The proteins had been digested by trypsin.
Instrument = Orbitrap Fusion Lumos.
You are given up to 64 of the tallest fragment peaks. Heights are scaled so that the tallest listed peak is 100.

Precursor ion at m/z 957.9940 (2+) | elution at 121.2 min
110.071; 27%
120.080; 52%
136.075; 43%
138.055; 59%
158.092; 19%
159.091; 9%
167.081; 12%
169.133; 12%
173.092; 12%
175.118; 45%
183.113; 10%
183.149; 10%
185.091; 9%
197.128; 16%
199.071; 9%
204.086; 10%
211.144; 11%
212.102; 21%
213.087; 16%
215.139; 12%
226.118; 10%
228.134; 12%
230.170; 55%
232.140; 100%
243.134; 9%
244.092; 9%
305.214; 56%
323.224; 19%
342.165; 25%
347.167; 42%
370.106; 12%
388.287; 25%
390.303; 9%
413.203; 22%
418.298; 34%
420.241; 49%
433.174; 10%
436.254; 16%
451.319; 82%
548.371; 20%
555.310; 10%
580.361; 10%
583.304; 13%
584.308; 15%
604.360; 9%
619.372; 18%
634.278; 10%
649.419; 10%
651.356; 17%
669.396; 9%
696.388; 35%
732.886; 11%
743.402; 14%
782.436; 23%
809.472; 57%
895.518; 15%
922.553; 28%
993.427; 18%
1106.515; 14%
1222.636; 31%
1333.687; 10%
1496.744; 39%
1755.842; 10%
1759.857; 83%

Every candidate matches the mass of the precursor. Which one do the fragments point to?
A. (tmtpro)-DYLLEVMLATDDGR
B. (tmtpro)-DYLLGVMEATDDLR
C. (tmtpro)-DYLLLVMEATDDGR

C, peptide (tmtpro)-DYLLLVMEATDDGR.

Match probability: 99%
Annotation:
175.12 y1
232.14 y2
347.17 y3
634.28 y6
993.43 y9
1106.52 y10
420.24 b1
583.30 b2
696.39 b3
809.47 b4
922.55 b5
158.09 y1-17
555.31 a2
433.17 internal MEAT
136.08 Imm-Y
305.21 tag ion